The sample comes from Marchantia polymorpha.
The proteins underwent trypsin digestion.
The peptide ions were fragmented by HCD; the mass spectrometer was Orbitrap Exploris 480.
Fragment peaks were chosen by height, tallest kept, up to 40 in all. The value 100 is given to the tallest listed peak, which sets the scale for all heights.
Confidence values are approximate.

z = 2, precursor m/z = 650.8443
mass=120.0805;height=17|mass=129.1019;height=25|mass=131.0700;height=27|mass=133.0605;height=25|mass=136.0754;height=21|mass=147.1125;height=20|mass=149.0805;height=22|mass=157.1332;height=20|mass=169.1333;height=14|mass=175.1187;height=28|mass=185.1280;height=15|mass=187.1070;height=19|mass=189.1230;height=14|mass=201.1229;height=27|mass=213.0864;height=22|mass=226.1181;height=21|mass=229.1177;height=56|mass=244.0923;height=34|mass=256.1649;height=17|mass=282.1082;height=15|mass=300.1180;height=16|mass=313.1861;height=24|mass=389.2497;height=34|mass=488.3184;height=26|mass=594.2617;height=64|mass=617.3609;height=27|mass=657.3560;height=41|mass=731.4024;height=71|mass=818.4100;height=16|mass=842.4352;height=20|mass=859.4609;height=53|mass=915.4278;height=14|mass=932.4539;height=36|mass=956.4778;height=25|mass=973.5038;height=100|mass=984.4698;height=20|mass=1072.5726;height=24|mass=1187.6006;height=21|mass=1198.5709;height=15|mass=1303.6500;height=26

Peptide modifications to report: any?
No, there is none to report.

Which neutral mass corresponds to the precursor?
1299.674 Da = 2 × (m/z − 1.00728).

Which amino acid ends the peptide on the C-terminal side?
R (arginine).

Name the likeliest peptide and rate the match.
LDVNQNEVTLR - very strong

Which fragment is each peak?
175.12  y1
201.12  a2
229.12  b2
244.09  NE internal
389.25  y3
488.32  y4
617.36  y5
731.40  y6
842.44  y7-NH3
859.46  y7
956.48  y8-NH3
973.50  y8
1072.57  y9
1187.60  y10

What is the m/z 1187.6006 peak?
The ion y10 gives the peak at m/z 1187.6006; it corresponds to the last 10 residues (DVNQNEVTLR), charge 1+.

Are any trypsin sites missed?
None.

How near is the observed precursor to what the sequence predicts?
By calculation the m/z is 650.8464, which means an error of -3.3 ppm.

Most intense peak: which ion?
At m/z 973.5038: y8, corresponding to the last 8 residues (NQNEVTLR), charge 1+.